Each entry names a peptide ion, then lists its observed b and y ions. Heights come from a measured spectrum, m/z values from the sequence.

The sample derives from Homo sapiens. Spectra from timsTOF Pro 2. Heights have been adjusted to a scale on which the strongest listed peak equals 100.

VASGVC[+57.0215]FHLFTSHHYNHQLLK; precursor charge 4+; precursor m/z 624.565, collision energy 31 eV
526.785, 66% <y8²⁺>
595.315, 26% <y9²⁺>
638.398, 72% <y5>
638.831, 55% <y10²⁺>
721.334, 83% <b7>
752.441, 96% <y6>
762.889, 32% <y12²⁺>
819.431, 100% <y13²⁺>
915.505, 51% <y7>
961.495, 94% <y15²⁺>
971.477, 56% <b9>
1041.510, 83% <y16²⁺>
1119.555, 66% <y18²⁺>

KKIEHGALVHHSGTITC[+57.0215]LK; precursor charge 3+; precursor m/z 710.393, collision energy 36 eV
382.724, 26% <b7²⁺>
420.228, 33% <y3>
439.266, 28% <b8²⁺>
508.763, 51% <y9²⁺>
521.275, 44% <y4>
557.330, 40% <b10²⁺>
625.859, 19% <b11²⁺>
634.359, 11% <y5>
636.383, 29% <b5>
669.375, 42% <b12²⁺>
748.410, 49% <b14²⁺>
764.441, 21% <b7>
792.428, 30% <y7>
815.928, 100% <y15²⁺>
855.476, 26% <b16²⁺>
877.525, 28% <b8>
879.460, 29% <y8>
880.449, 34% <y16²⁺>
935.491, 33% <b17²⁺>
976.594, 30% <b9>
1001.039, 9% <y18²⁺>
1016.519, 46% <y9>
1153.578, 10% <y10>

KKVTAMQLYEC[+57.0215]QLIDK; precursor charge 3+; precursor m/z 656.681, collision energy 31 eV
262.140, 38% <y2>
264.679, 45% <b5²⁺>
330.199, 29% <b6²⁺>
375.224, 29% <y3>
388.702, 35% <y6²⁺>
394.228, 42% <b7²⁺>
450.770, 63% <b8²⁺>
453.223, 3% <y7²⁺>
457.313, 33% <b4>
488.308, 33% <y4>
528.350, 71% <b5>
532.302, 58% <b9²⁺>
534.755, 38% <y8²⁺>
591.297, 41% <y9²⁺>
616.366, 32% <y5>
655.326, 41% <y10²⁺>
659.391, 23% <b6>
676.839, 57% <b11²⁺>
720.847, 32% <y11²⁺>
740.868, 58% <b12²⁺>
776.397, 100% <y6>
787.449, 68% <b7>
797.410, 48% <b13²⁺>
853.952, 29% <b14²⁺>
900.534, 29% <b8>
905.440, 66% <y7>
911.466, 43% <b15²⁺>
1063.597, 21% <b9>
1068.503, 63% <y8>
1181.587, 32% <y9>
1192.639, 34% <b10>
1309.646, 15% <y10>
1480.729, 39% <b12>

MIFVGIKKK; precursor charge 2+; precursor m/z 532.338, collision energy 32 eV
245.132, 22% <b2>
275.208, 37% <y2>
392.200, 25% <b3>
403.303, 20% <y3>
516.387, 42% <y4>
573.408, 59% <y5>
672.477, 41% <y6>
819.545, 100% <y7>
932.629, 21% <y8>

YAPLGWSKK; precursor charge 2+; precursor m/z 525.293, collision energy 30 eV
362.240, 33% <y3>
548.319, 100% <y4>
605.341, 54% <y5>
688.345, 29% <b6>
718.425, 63% <y6>
775.377, 41% <b7>
815.477, 74% <y7>
886.515, 44% <y8>

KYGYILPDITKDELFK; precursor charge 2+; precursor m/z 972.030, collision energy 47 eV
407.265, 48% <y3>
512.250, 41% <b4>
536.308, 41% <y4>
625.334, 30% <b5>
651.335, 26% <y5>
738.419, 100% <b6>
779.430, 30% <y6>
880.477, 28% <y7>
950.498, 34% <b8>
993.562, 41% <y8>
1063.582, 22% <b9>
1108.589, 72% <y9>
1205.641, 34% <y10>
1318.725, 45% <y11>
1651.894, 39% <y14>

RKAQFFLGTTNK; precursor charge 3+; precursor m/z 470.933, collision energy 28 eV
242.653, 41% <b4²⁺>
316.187, 29% <b5²⁺>
356.240, 54% <b3>
362.203, 34% <y3>
463.251, 20% <y4>
464.250, 11% <y8²⁺>
484.299, 100% <b4>
520.273, 64% <y5>
631.367, 64% <b5>
633.357, 62% <y6>
778.436, 30% <b6>
780.425, 49% <y7>
891.520, 7% <b7>
927.493, 22% <y8>